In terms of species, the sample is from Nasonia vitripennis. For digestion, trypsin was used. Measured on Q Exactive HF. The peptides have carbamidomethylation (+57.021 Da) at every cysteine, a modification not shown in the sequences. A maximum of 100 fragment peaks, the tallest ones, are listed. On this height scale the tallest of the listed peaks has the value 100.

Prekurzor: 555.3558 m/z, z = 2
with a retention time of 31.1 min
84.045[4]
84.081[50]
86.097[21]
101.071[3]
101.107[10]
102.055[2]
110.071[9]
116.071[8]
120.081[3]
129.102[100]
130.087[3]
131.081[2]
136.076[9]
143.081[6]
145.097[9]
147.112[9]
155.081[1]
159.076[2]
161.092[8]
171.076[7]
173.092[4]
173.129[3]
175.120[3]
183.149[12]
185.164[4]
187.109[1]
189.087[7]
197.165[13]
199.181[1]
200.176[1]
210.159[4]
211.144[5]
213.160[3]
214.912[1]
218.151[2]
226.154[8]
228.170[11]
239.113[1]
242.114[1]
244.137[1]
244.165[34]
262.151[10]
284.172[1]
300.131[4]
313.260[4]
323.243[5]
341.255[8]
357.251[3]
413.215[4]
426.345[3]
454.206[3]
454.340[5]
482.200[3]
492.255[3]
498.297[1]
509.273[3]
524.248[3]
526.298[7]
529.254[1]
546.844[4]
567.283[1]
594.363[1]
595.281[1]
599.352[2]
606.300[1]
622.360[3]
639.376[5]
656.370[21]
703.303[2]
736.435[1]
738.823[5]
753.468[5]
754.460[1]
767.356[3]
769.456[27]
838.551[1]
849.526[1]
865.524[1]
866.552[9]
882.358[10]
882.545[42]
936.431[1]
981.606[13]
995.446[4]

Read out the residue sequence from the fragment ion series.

Precursor m/z 555.3558 at 2+ works out to 1108.697 Da neutral mass.

y ions: C-terminus first, starting mass water plus a proton (19.018):
y1 147.112: +128.094 = K
y2 244.165: +97.053 = P
y3 357.251: +113.086 = L/I
y5 599.352: +242.101 = a gap, perhaps N + Q
y6 656.370: +57.018 = G
y7 769.456: +113.086 = L/I
y8 882.545: +113.089 = L/I
y9 981.606: +99.061 = V
How far from the last y ion to MH+? 128.10 = K

Take a proton (1.007) as the start and read the b series from the N-terminus:
b2 228.170: +227.163 = a gap, perhaps K + V
b3 341.255: +113.085 = L/I
b4 454.340: +113.085 = L/I
b? 753.468: +299.128 = a gap that this step does not resolve
b? 866.552: +113.084 = L/I
Last b -> MH+ - H2O (whole peptide): 225.14 = a gap, perhaps K + P

So far the sequence reads KVLLG{242.101}LPK, with masses in place of the unread parts. I and L are not distinguished.

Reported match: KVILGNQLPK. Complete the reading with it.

NQ accounts for the 242.101 gap (calc. 242.102).
Total: 1108.697 Da calculated, 1108.697 Da from the precursor.

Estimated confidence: confident
What each peak is: 147.112 y(1), 244.165 y(2), 357.251 y(3), 599.352 y(5), 656.370 y(6), 769.456 y(7), 882.545 y(8), 981.606 y(9), 228.170 b(2), 341.255 b(3), 454.340 b(4), 753.468 b(7), 866.552 b(8), 129.102 y(1)-H2O, 130.087 y(1)-NH3, 226.154 y(2)-H2O, 865.524 y(8)-NH3, 210.159 b(2)-H2O, 211.144 b(2)-NH3, 323.243 b(3)-H2O, 736.435 b(7)-NH3, 849.526 b(8)-NH3, 101.107 a(1), 200.176 a(2), 313.260 a(3), 426.345 a(4), 838.551 a(8), 546.844 p-NH3²⁺, 185.164 int. VI-CO, 213.160 int. VI, 300.131 int. GNQ, 413.215 int. LGNQ, 84.045 imm Q-NH3, 84.081 imm K-NH3, 86.097 imm L/I, 101.071 imm Q